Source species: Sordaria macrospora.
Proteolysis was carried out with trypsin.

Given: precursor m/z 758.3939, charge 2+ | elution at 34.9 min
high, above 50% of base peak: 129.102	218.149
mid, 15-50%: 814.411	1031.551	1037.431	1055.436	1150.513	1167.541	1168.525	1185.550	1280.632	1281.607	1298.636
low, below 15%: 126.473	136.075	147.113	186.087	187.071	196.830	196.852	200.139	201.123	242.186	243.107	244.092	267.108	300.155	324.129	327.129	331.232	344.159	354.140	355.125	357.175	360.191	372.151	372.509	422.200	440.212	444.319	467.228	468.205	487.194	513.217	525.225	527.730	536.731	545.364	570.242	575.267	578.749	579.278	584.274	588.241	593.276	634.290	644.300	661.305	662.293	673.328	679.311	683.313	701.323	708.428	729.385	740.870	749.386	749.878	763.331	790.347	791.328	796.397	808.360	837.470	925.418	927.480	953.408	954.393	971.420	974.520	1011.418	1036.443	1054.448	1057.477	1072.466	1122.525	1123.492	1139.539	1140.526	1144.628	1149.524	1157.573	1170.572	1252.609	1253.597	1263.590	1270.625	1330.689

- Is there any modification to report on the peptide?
  The answer is no.

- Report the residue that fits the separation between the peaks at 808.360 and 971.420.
  A difference of 163.060 is observed; it matches tyrosine (Y), residue mass 163.063.

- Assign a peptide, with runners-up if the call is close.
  {"QGGEIGHEYTLIKA": "secure"}

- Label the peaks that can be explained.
  * 218.149 = y2
* 1281.607 = b12-NH3
* 1168.525 = b11-NH3
* 1185.550 = b11
* 1055.436 = b10-NH3
* 1031.551 = y9
* 1167.541 = b11-H2O
* 1298.636 = b12
* 1280.632 = b12-H2O
* 749.878 = precursor-NH3++
* 791.328 = b8-NH3
* 201.123 = y2-NH3
* 954.393 = b9-NH3
* 749.386 = precursor-H2O++
* 242.186 = internal IK
* 662.293 = b7-NH3
* 331.232 = y3
* 355.125 = b4-NH3
* 527.730 = b10-H2O++
* 1072.466 = b10
* 372.151 = b4
* 1144.628 = y10
* 187.071 = internal GE
* 1054.448 = b10-H2O
* 974.520 = y8
* 354.140 = b4-H2O
* 837.470 = y7
* 186.087 = b2
* 1330.689 = y12
* 808.360 = b8
* 444.319 = y4
* 708.428 = y6
* 971.420 = b9
* 584.274 = b11-H2O++
* 790.347 = b8-H2O
* 324.129 = internal GHE
* 357.175 = internal GGEI
* 661.305 = b7-H2O
* 545.364 = y5
* 536.731 = b10++
* 467.228 = b5-H2O
* 243.107 = b3
* 525.225 = b6-NH3
* 953.408 = b9-H2O
* 244.092 = internal GGE
* 267.108 = internal HE
* 200.139 = y2-H2O
* 136.075 = imm. Y
* 679.311 = b7
* 593.276 = b11++
* 487.194 = internal GHEY
* 468.205 = b5-NH3
* 300.155 = internal GEI

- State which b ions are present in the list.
  b2, b3, b4, b7, b8, b9, b10, b11 and b12.

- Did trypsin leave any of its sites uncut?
  1 missed, following K13.

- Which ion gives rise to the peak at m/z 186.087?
  That peak, m/z 186.087, is b2: the first 2 residues (QG), charge 1+.